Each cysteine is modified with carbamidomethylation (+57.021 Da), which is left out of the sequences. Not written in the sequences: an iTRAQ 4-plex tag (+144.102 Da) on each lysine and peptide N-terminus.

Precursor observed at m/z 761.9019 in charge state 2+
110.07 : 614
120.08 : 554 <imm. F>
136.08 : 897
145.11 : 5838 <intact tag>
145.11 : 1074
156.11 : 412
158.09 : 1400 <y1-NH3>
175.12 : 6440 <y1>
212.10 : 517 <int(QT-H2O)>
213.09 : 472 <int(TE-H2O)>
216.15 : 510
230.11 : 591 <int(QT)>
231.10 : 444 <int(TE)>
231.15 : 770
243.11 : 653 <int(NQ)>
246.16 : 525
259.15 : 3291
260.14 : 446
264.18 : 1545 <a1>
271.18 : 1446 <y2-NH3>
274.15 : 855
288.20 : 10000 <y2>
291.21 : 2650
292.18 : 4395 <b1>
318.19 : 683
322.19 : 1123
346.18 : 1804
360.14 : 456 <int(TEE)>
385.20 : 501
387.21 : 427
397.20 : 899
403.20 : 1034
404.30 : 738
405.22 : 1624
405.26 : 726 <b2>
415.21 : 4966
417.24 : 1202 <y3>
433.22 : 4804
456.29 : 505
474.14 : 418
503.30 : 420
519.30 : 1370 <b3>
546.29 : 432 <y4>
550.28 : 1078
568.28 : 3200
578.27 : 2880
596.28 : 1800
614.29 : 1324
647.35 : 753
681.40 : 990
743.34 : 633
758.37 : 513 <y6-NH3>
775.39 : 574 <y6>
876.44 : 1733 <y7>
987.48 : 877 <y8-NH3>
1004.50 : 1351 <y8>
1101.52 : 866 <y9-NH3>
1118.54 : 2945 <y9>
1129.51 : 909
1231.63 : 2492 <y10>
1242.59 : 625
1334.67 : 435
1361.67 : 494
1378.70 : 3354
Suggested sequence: FINQTQTEEIR (confidence 0.99)
Chemical formula: C63[13C]3H107N18[15N]O22; Precursor mass error: -1.1 ppm; Share of listed intensity explained: 50%; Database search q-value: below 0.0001; Source protein: Pleckstrin homology domain-containing family H member 2 (Plekhh2, Q8C115); Observed mass: 1521.789 Da; Residues whose order the peaks leave open: Q6-T7

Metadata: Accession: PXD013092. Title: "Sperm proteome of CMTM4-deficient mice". The sample was taken from Mus musculus. Conditions of this sample: material: sperm; itraq mix: Cmtm4 knockout and wild type. The digestion used trypsin. MS used: Q Exactive.